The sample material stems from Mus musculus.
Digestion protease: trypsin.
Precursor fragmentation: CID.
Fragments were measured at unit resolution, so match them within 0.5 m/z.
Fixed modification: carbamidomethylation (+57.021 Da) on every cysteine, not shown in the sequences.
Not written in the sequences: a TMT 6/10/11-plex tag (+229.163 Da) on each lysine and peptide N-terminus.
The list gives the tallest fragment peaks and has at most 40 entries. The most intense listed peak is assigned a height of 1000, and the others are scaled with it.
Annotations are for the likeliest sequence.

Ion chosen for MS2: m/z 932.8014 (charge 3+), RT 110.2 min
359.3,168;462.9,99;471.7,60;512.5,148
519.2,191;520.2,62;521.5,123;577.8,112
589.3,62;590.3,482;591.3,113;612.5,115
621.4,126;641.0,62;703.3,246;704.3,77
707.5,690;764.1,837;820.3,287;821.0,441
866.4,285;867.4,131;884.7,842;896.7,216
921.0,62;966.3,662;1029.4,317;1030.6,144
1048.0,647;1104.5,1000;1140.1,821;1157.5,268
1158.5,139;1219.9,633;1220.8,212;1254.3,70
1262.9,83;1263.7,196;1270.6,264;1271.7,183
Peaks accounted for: 1104.5 y19²⁺; 884.7 b14²⁺; 764.1 b12²⁺; 707.5 b11²⁺; 966.3 b15²⁺; 1048.0 b16²⁺; 1219.9 b19²⁺; 590.3 y5; 1029.4 y8; 820.3 b13²⁺; 866.4 y7; 1157.5 y9; 1270.6 y10; 703.3 y6; 519.2 y4; 1271.7 y10 isotope; 359.3 y3; 1158.5 y9 isotope; 867.4 y7 isotope; 621.4 b9²⁺; 521.5 b7²⁺; 591.3 y5 isotope; 577.8 b8²⁺; 1262.9 b20²⁺; 704.3 y6 isotope; 1254.3 b20-H2O²⁺; 589.3 b3; 520.2 y4 isotope; 641.0 b10-H2O²⁺; 471.7 b6²⁺
Interpretation: MVEEHSVLSGDILQYYLACSPR (high)
Monoisotopic mass: 2795.3825 Da; Error: -0.1 ppm; Share of listed intensity explained: 79%; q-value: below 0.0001